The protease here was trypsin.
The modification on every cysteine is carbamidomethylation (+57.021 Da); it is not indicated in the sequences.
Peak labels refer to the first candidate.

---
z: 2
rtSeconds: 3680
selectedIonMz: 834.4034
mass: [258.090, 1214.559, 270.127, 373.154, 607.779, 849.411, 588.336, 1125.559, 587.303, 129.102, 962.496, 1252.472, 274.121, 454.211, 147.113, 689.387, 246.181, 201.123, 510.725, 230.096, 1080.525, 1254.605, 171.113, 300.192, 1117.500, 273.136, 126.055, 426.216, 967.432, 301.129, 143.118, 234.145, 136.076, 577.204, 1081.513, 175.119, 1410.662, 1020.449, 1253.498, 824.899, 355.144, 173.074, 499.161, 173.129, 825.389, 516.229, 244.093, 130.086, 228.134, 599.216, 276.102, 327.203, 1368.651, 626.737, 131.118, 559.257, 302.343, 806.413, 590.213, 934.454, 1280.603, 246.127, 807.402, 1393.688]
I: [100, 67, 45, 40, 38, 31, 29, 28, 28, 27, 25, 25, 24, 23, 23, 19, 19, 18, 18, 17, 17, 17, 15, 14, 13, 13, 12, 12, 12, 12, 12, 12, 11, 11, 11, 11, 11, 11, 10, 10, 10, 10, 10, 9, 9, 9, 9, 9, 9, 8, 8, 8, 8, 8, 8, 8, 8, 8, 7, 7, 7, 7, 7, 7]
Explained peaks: y1-H2O+ = 129.102, y1-NH3+ = 130.086, y1+ = 147.113, a2+ = 246.127, y2+ = 246.181, b2+ = 274.121, y5+ = 587.303, precursor-H2O++ = 824.899, precursor-NH3++ = 825.389, b8+ = 967.432, b9+ = 1080.525, y11+ = 1280.603, y12+ = 1393.688
Top candidate: LCIEANEHLPEDVK via the M+1 peak, probability 60%